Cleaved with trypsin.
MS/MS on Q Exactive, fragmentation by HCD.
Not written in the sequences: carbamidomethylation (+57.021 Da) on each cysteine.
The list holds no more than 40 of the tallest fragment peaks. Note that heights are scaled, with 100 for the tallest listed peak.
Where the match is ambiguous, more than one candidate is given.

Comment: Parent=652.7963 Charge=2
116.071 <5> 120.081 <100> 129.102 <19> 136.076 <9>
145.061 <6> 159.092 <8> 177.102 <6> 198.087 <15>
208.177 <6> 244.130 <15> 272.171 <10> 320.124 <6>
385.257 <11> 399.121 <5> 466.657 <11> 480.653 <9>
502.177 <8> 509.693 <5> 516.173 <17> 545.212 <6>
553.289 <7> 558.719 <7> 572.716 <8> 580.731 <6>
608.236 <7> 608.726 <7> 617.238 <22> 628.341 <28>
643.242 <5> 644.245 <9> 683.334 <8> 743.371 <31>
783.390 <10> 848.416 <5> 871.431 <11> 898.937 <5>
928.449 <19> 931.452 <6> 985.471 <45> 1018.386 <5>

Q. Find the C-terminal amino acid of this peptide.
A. Proline [P].

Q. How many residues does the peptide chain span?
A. Its length is 13 residues.

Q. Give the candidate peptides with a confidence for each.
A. DGFGGQDGGELRP, 99%

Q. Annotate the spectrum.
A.
y1	116.071
y2	272.171
y3	385.257
y6	628.341
y7	743.371
y8	871.431
y9	928.449
y10	985.471
b3	320.124
a2	145.061
F immonium	120.081

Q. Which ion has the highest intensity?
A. The m/z 120.081 peak is F immonium, meaning the immonium ion of phenylalanine.

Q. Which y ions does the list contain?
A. y1, y2, y3, y6, y7, y8, y9 and y10.